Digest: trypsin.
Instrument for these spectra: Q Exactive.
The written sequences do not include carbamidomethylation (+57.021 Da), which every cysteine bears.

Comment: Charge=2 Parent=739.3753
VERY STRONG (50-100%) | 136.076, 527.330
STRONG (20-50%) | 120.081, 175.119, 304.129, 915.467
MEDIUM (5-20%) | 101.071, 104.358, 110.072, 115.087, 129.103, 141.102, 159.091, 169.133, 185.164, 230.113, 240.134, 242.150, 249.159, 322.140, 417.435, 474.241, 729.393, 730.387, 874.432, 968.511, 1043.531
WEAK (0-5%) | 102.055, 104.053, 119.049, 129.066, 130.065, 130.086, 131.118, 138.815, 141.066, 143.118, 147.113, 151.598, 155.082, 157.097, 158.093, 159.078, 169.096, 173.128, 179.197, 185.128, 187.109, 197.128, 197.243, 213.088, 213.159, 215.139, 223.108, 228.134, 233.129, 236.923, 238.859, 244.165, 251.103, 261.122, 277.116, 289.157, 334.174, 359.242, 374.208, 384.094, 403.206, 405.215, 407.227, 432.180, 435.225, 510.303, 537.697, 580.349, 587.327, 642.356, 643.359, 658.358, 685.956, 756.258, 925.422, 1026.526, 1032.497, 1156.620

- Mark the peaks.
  {"175.12": "y1 +R", "359.24": "y3 +AI", "527.33": "y5 +PA", "642.36": "y6 +D", "729.39": "y7 +S", "915.47": "y8 +W", "1043.53": "y9 +Q", "1156.62": "y10 +L", "159.08": "b2 +AS", "322.14": "b3 +Y", "435.23": "b4 +L", "158.09": "y1-NH3", "510.30": "y5-NH3", "141.07": "b2-H2O", "304.13": "b3-H2O", "407.23": "a4", "141.10": "internal PA-CO", "169.10": "internal PA", "185.13": "internal AI", "213.09": "internal DP", "223.11": "internal SY-CO", "240.13": "internal PAA", "242.15": "internal LQ", "251.10": "internal SY", "405.22": "internal YLQ", "101.07": "imm(Q)", "136.08": "imm(Y)", "159.09": "imm(W)"}

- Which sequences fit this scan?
  ASYLQWSDPAAIR
Est. probability: 99%

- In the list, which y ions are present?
  y1, y3, y5, y6, y7, y8, y9 and y10.

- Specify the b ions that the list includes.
  b2, b3 and b4.

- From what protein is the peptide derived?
  Thiamine pyrophosphate enzyme, N-terminal TPP binding domain protein (L490_1198, A0ABR4RBB1), residues 355 to 367.

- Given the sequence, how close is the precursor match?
  Computed m/z 739.3753, giving -0.1 ppm error.